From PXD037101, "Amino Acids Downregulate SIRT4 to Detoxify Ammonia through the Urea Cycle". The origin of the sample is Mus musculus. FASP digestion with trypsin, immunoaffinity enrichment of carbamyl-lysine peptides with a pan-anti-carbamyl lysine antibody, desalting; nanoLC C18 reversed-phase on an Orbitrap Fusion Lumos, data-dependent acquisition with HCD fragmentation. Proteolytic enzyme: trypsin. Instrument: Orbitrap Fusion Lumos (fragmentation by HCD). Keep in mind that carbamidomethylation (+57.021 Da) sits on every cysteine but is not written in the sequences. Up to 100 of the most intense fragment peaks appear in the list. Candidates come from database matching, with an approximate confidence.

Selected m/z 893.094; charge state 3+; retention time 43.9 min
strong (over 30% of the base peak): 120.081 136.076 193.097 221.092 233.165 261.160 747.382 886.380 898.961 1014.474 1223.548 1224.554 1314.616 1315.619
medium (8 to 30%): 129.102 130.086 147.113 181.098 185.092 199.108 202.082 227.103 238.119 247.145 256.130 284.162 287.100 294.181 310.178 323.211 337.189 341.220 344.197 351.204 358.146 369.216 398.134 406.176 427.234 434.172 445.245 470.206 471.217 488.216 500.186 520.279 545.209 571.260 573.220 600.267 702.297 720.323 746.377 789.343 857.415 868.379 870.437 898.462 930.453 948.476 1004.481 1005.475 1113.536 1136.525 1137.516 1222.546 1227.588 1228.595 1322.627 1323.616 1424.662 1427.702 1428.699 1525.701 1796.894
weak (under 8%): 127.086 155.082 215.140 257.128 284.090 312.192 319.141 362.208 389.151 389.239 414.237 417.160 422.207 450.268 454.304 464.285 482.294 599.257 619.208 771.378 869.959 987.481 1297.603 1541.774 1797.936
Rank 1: GYENGNFVGPTIISN[Deamidated]VKPSMTCYK
Probability correct: 0.30
Next best: GYEN[Deamidated]GNFVGPTIISNVKPSMTCYK - 0.10
Precursor neutral mass: 2676.260 Da
Identified fragments, assuming the first: 147.113 = y1 | 310.178 = y2 | 470.206 = y3 | 571.260 = y4 | 702.297 = y5 | 886.380 = y7 | 1014.474 = y8 | 1113.536 = y9 | 1315.619 = y11 | 1428.699 = y12 | 1541.774 = y13 | 771.378 = y13 2+ | 870.437 = y15 2+ | 1796.894 = y16 | 898.961 = y16 2+ | 948.476 = y17 2+ | 221.092 = b2 | 129.102 = y1-H2O | 130.086 = y1-NH3 | 868.379 = y7-H2O | 1297.603 = y11-H2O | 193.097 = a2 | 238.119 = int GPT-H2O | 256.130 = int GPT | 294.181 = int PTI-H2O | 312.192 = int PTI | 319.141 = int GNF | 369.216 = int GPTI | 120.081 = Imm-F | 136.076 = Imm-Y